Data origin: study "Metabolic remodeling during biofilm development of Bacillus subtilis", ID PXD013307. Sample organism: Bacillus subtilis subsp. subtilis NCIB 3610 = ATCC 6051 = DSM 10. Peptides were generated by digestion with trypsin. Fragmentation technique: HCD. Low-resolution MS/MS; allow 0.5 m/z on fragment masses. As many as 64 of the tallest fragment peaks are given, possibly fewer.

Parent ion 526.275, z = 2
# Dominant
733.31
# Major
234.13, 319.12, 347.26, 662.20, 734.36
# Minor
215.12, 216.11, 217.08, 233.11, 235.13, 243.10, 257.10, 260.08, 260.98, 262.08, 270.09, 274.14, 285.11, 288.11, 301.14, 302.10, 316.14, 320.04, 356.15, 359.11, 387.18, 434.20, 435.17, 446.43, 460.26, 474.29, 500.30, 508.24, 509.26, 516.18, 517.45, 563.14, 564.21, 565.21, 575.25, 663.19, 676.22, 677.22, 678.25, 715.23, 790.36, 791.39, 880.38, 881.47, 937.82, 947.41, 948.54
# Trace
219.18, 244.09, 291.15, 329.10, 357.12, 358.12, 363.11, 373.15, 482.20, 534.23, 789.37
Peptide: NGFASEVISK
Posterior probability: 80%
Close rivals: NGFASEVLSK, probability 15%
Observed mass: 1050.535 Da
Marked peaks (best match): 234.13 (y2); 347.26 (y3); 446.43 (y4); 575.25 (y5); 288.11 (y5 2+); 662.20 (y6); 733.31 (y7); 880.38 (y8); 319.12 (b3); 217.08 (y2-NH3); 301.14 (b3-H2O); 302.10 (b3-NH3); 373.15 (b4-NH3); 291.15 (a3); 790.36 (a8); 517.45 (parent-H2O 2+); 663.19 (y6 13C); 734.36 (y7 13C); 881.47 (y8 13C)